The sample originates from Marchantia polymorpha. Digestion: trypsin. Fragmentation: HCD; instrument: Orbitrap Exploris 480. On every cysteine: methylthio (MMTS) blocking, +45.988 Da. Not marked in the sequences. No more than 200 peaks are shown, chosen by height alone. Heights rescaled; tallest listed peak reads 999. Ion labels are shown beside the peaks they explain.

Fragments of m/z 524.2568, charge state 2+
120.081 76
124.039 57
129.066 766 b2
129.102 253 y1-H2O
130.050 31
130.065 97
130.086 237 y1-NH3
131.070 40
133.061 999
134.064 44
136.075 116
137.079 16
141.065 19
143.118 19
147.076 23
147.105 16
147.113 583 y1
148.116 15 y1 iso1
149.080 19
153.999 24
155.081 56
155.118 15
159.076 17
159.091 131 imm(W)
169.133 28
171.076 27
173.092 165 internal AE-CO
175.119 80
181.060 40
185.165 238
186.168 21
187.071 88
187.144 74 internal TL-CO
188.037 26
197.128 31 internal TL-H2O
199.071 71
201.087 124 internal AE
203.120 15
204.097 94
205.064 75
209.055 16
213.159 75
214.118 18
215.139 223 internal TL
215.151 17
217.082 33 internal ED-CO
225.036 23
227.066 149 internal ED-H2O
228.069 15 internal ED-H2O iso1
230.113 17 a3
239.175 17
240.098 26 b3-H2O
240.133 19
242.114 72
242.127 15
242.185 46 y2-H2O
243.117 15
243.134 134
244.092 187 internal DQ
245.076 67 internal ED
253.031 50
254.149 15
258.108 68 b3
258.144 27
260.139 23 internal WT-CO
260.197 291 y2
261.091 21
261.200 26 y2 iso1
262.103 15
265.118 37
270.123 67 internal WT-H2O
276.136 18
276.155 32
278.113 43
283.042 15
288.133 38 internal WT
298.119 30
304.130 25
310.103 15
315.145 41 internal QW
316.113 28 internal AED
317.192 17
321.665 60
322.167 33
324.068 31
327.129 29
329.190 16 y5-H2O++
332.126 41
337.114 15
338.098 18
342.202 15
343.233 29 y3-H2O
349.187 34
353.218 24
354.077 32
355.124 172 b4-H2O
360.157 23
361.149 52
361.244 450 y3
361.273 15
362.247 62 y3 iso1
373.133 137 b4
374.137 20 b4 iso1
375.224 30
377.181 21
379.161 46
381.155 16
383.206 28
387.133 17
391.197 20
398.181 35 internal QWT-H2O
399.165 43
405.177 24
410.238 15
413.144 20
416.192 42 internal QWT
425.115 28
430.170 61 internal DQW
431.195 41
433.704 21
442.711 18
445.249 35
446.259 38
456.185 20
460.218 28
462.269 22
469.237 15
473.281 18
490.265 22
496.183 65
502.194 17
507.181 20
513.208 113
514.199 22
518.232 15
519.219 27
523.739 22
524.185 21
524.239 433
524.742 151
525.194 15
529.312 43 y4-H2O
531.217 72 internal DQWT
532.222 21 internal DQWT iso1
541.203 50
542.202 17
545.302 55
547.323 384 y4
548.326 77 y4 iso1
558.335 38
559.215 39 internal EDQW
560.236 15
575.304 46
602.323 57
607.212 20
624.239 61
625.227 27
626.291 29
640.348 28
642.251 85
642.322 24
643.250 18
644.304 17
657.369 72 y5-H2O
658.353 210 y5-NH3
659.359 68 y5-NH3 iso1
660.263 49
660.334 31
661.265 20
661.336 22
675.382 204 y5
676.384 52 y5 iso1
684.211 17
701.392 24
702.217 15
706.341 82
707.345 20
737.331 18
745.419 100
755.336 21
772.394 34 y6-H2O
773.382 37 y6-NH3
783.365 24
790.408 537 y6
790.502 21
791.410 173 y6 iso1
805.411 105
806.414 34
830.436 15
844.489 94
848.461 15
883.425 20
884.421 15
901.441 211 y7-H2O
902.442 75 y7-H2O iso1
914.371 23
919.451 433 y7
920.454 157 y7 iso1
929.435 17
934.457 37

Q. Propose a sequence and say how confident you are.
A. GAEDQWTLK (0.99)

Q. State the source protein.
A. (S)-2-hydroxy-acid oxidase (Mp_1g01210, A0AAF6AK88), residues 33 to 41 (not unique: other genes encoding it, 1).